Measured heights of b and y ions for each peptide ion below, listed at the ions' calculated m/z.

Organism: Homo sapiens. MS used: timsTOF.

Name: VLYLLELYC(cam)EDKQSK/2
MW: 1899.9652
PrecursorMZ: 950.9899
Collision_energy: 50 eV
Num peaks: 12
362.2034 63 y3
376.2231 68 b3
489.3072 39 b4
490.2984 94 y4
602.3912 100 b5
605.3253 72 y5
731.4338 29 b6
734.3679 42 y6
894.3986 84 y7
1057.4619 52 y8
1299.5885 24 y10
1412.6726 34 y11

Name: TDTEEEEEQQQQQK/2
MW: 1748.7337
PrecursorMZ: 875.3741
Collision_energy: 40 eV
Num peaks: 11
403.2299 44 y3
447.1722 88 b4
531.2885 58 y4
576.2148 31 b5
659.3471 63 y5
834.2999 54 b7
916.4483 88 y7
963.3425 100 b8
1045.4908 47 y8
1219.4597 85 b10
1303.5760 71 y10

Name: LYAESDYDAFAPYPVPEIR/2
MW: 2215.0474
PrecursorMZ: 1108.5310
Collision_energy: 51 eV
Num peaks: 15
514.2984 100 y4
710.4196 63 y6
842.3567 47 b7
873.4829 42 y7
957.3836 96 b8
970.5356 79 y8
1028.4208 26 b9
1041.5728 53 y9
1188.6411 41 y10
1246.5262 69 b11
1259.6783 77 y11
1343.5790 10 b12
1374.7052 33 y12
1506.6423 54 b13
1702.7635 68 b15

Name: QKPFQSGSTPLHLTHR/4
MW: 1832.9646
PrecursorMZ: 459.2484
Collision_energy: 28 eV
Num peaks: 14
175.1190 50 y1
312.1779 35 y2
388.7299 39 y6(2+)
413.2256 40 y3
437.2563 23 y7(2+)
487.7802 47 y8(2+)
501.2820 25 b4
526.3096 50 y4
603.3229 54 y11(2+)
629.3406 32 b5
663.3685 100 y5
740.8864 59 y13(2+)
776.4526 37 y6
873.5054 36 y7

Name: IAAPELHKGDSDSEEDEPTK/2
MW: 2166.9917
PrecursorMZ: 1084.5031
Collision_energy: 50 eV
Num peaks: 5
345.2133 67 y3
474.2558 99 y4
482.2609 100 b5
595.3450 54 b6
860.4988 22 b8

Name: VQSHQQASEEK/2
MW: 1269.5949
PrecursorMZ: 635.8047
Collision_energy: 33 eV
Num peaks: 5
452.2252 90 b4
492.2300 50 y4
691.3257 19 y6
956.4432 21 y8
1043.4752 100 y9

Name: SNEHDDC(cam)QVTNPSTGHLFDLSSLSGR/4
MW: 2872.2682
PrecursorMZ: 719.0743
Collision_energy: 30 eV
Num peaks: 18
468.1837 47 b4
493.6671 80 b8(2+)
519.2885 69 y5
543.2013 65 b9(2+)
583.2107 43 b5
593.7251 62 b10(2+)
606.3206 100 y6
698.2376 36 b6
719.4046 32 y7
738.8757 39 y14(2+)
787.4021 63 y15(2+)
844.4235 64 y16(2+)
858.2682 59 b7
894.9474 70 y17(2+)
944.4816 24 y18(2+)
981.5000 29 y9
986.3268 32 b8
1085.3953 29 b9

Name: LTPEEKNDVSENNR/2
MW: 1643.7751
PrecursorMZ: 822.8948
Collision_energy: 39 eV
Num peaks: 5
403.2048 70 y3
570.2770 91 b5
619.2794 100 y5
718.3478 74 y6
927.4418 90 b8

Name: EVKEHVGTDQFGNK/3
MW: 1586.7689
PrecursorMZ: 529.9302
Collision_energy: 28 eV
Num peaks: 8
483.2380 59 y9(2+)
593.3042 64 y5
623.3148 100 b5
680.3362 81 y12(2+)
708.3311 56 y6
779.4046 78 b7
866.4003 44 y8
880.4523 27 b8

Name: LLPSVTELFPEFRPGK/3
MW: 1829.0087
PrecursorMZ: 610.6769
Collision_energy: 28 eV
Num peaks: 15
367.2032 39 y6(2+)
415.7296 100 y7(2+)
545.8058 52 y9(2+)
604.3566 42 y5
610.3271 76 y10(2+)
710.3852 80 y12(2+)
733.3992 21 y6
740.4189 48 b7
753.9012 75 y13(2+)
802.4276 57 y14(2+)
830.4519 51 y7
853.5029 37 b8
977.5203 27 y8
1090.6044 31 y9
1219.6470 49 y10

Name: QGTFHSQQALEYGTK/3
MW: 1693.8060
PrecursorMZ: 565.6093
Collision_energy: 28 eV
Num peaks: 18
305.1819 66 y3
393.6801 100 b7(2+)
457.7094 72 b8(2+)
468.2453 79 y4
493.2279 67 b9(2+)
562.7828 76 y10(2+)
597.2878 73 y5
614.2913 53 b11(2+)
631.3122 54 y11(2+)
658.2944 67 b6
710.3719 99 y6
781.4091 70 y7
783.8810 57 y14(2+)
786.3529 39 b7
909.4677 10 y8
985.4486 36 b9
1098.5327 36 b10
1124.5582 69 y10

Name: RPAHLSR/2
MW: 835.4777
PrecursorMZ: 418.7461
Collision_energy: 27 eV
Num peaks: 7
375.2350 61 y3
462.2572 70 b4
512.2939 34 y4
575.3412 28 b5
583.3311 100 y5
662.3733 68 b6
680.3839 83 y6